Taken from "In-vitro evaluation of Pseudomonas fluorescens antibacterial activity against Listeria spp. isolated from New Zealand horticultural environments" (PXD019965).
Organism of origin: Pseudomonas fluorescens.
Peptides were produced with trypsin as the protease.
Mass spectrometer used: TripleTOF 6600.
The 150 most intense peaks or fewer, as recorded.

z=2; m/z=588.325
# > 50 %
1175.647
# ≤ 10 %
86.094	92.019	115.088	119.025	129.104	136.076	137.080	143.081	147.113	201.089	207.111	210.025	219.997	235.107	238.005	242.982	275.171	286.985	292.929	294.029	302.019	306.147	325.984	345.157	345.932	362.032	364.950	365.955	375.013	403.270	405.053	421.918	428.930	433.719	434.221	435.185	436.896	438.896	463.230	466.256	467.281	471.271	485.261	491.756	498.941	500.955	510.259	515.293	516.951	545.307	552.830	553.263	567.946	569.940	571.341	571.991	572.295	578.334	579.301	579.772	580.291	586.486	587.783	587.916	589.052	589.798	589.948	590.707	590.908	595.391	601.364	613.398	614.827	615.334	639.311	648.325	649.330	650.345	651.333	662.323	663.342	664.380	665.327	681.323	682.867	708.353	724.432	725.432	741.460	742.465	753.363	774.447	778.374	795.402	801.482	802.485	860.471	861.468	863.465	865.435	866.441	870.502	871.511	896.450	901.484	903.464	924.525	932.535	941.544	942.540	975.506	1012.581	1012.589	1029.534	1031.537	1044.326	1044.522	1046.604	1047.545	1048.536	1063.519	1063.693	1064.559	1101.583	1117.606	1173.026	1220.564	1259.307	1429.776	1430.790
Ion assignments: immonium L/I 86.094 | y1-H2O 129.104 | immonium Y 136.076 | immonium Y isotope 137.080 | y1 147.113 | a2 207.111 | b2 235.107 | y3 275.171 | b3 306.147 | y4 403.270 | b4 435.185 | y9 2+ 471.271 | y6 613.398 | y7-NH3 724.432 | y7-NH3 isotope 725.432 | y7 741.460 | y7 isotope 742.465 | y8 870.502 | y8 isotope 871.511 | b8 901.484 | y9-NH3 924.525 | y9 941.544 | y9 isotope 942.540 | y10 1012.581 | b10 1029.534 | prec 1175.647
What it could be:
- YAAEQPLKGAK	strong
Mods: none
Chemical formula: C53H86N14O16
Theoretical neutral mass: 1174.6346 Da
Intensity explained: 75%
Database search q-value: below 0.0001
Observed mass: 1174.635 Da